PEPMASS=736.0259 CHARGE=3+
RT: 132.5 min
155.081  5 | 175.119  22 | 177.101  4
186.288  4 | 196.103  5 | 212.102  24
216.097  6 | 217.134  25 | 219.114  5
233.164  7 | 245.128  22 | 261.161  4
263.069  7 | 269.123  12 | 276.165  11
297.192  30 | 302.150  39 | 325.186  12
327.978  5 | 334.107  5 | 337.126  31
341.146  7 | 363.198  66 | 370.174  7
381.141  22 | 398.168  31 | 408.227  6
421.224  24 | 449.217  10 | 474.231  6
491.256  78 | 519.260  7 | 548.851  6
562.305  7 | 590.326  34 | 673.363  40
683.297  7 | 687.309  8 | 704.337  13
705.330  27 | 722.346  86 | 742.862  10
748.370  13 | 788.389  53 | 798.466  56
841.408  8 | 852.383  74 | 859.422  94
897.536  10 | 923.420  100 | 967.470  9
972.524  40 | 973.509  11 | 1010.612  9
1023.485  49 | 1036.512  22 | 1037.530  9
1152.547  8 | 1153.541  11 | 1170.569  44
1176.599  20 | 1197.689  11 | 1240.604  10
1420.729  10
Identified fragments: 175.119 (y1), 276.165 (y2), 363.198 (y3), 491.256 (y4), 590.326 (y5), 852.383 (y7), 923.420 (y8), 1036.512 (y9), 1240.604 (y11), 742.862 (y13++), 155.081 (b2), 269.123 (b3), 398.168 (b4), 722.346 (b8), 1023.485 (b11), 1170.569 (b12), 474.231 (y4-NH3), 673.363 (y6-CH4SO), 788.389 (y7-CH4SO), 859.422 (y8-CH4SO), 1176.599 (y11-CH4SO), 1420.729 (y13-CH4SO), 381.141 (b4-NH3), 704.337 (b8-H2O), 705.330 (b8-NH3), 1152.547 (b12-H2O), 1153.541 (b12-NH3), 370.174 (a4), 212.102 (internal PN), 216.097 (internal QS), 217.134 (internal PF-CO), 233.164 (internal FL-CO), 245.128 (internal PF), 261.161 (internal FL), 263.069 (internal DM[Oxidation]), 302.150 (internal PFG), 325.186 (internal PGGI), 334.107 (internal ADM[Oxidation]), 341.146 (internal PNE), 449.217 (internal PFGF), 562.305 (internal PFGFL)
First choice: GPNEPGGIPFGFLADM[Oxidation]VQSTR
ID confidence: 99%
PTMs: oxidation on M16
Chemical formula: C97H148N26O31S
Precursor mass error: +1.5 ppm
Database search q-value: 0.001
Measured neutral mass: 2205.056 Da

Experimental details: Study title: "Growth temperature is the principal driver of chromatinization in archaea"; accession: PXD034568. Conditions of this sample: organism: Methanomassiliicoccus luminyensis; strain: DSM 25720; material: cells; extract: whole cell extract; time: 10 days growth. enzyme=trypsin. Instrument used: Q Exactive. Fragmentation used: HCD.